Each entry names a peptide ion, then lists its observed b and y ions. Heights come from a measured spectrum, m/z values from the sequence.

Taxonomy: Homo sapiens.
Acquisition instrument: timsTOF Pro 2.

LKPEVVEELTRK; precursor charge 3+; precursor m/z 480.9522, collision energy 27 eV
* 259.176 -> 36 y4 2+
* 339.239 -> 36 b3
* 404.262 -> 46 y3
* 468.282 -> 29 b4
* 487.287 -> 48 y8 2+
* 517.346 -> 44 y4
* 551.809 -> 60 y9 2+
* 600.335 -> 100 y10 2+
* 646.388 -> 73 y5
* 664.383 -> 66 y11 2+
* 775.431 -> 38 y6
* 795.461 -> 33 b7
* 874.499 -> 98 y7
* 924.504 -> 28 b8
* 973.568 -> 32 y8
* 1102.610 -> 42 y9
* 1199.663 -> 23 y10

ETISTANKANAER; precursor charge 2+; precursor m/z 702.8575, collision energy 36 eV
* 344.182 -> 18 b3
* 431.214 -> 38 b4
* 532.261 -> 26 b5
* 688.374 -> 27 y6
* 802.417 -> 11 y7
* 845.436 -> 16 b8
* 974.501 -> 100 y9
* 1030.516 -> 14 b10
* 1061.533 -> 27 y10
* 1174.617 -> 9 y11

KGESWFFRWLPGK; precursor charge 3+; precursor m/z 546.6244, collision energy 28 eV
* 301.187 -> 43 y3
* 525.798 -> 58 y8 2+
* 612.801 -> 90 b9 2+
* 669.343 -> 64 b10 2+
* 717.870 -> 89 b11 2+
* 726.875 -> 100 y11 2+
* 735.346 -> 36 b6
* 746.380 -> 74 b12 2+
* 755.385 -> 46 y12 2+
* 903.520 -> 36 y7
* 1050.588 -> 27 y8

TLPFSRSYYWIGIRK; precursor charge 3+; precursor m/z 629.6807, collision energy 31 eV
* 312.192 -> 10 b3
* 386.745 -> 19 y6 2+
* 416.298 -> 9 y3
* 468.277 -> 9 y7 2+
* 473.319 -> 21 y4
* 476.748 -> 12 b8 2+
* 549.808 -> 2 y8 2+
* 558.280 -> 11 b9 2+
* 586.404 -> 8 y5
* 714.891 -> 27 y11 2+
* 772.483 -> 10 y6
* 788.425 -> 15 y12 2+
* 789.425 -> 19 b7
* 836.952 -> 100 y13 2+
* 893.494 -> 4 y14 2+
* 935.546 -> 7 y7
* 952.489 -> 9 b8
* 1115.552 -> 10 b9
* 1301.631 -> 2 b10

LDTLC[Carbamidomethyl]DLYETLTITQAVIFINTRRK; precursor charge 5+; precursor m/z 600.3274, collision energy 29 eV
* 330.166 -> 74 b3
* 467.783 -> 94 y7 2+
* 524.325 -> 41 y8 2+
* 573.859 -> 71 y9 2+
* 609.378 -> 78 y10 2+
* 673.407 -> 33 y11 2+
* 674.406 -> 69 y5
* 723.931 -> 100 y12 2+
* 780.473 -> 57 y13 2+
* 887.539 -> 79 y15 2+
* 994.455 -> 63 b8

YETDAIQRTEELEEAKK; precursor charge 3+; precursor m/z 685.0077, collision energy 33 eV
* 275.208 -> 7 y2
* 293.113 -> 21 b2
* 346.245 -> 6 y3
* 394.161 -> 8 b3
* 475.287 -> 2 y4
* 488.253 -> 10 y8 2+
* 509.188 -> 13 b4
* 580.225 -> 10 b5
* 604.330 -> 4 y5
* 616.828 -> 9 y10 2+
* 680.857 -> 27 y11 2+
* 693.309 -> 5 b6
* 717.414 -> 13 y6
* 737.399 -> 24 y12 2+
* 772.918 -> 15 y13 2+
* 789.868 -> 6 b13 2+
* 821.368 -> 2 b7
* 830.431 -> 9 y14 2+
* 846.457 -> 2 y7
* 880.955 -> 100 y15 2+
* 889.908 -> 6 b15 2+
* 945.476 -> 14 y16 2+
* 975.499 -> 4 y8
* 977.469 -> 3 b8
* 1076.547 -> 6 y9
* 1078.516 -> 5 b9
* 1207.559 -> 5 b10

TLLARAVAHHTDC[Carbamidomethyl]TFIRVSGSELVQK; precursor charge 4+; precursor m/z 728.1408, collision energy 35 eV
* 275.171 -> 42 y2
* 487.324 -> 38 y4
* 535.815 -> 47 b10 2+
* 555.361 -> 28 b5
* 586.338 -> 39 b11 2+
* 643.852 -> 23 b12 2+
* 703.398 -> 45 y6
* 723.867 -> 100 b13 2+
* 725.467 -> 20 b7
* 760.420 -> 25 y7
* 774.391 -> 30 b14 2+
* 796.504 -> 14 b8
* 812.430 -> 18 y14 2+
* 847.452 -> 22 y8
* 847.925 -> 28 b15 2+
* 869.943 -> 29 y15 2+
* 920.467 -> 37 y16 2+
* 933.563 -> 53 b9
* 946.520 -> 16 y9
* 982.518 -> 18 b17 2+
* 988.997 -> 26 y17 2+
* 1032.052 -> 36 b18 2+
* 1057.526 -> 30 y18 2+
* 1212.116 -> 81 b22 2+
* 1268.658 -> 22 b23 2+
* 1318.192 -> 30 b24 2+

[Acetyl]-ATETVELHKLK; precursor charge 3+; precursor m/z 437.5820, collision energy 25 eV
* 388.292 -> 26 y3
* 445.193 -> 32 b4
* 484.300 -> 74 y8 2+
* 525.351 -> 61 y4
* 548.822 -> 100 y9 2+
* 599.346 -> 94 y10 2+
* 638.435 -> 64 y5
* 767.477 -> 70 y6
* 866.546 -> 27 y7
* 967.594 -> 37 y8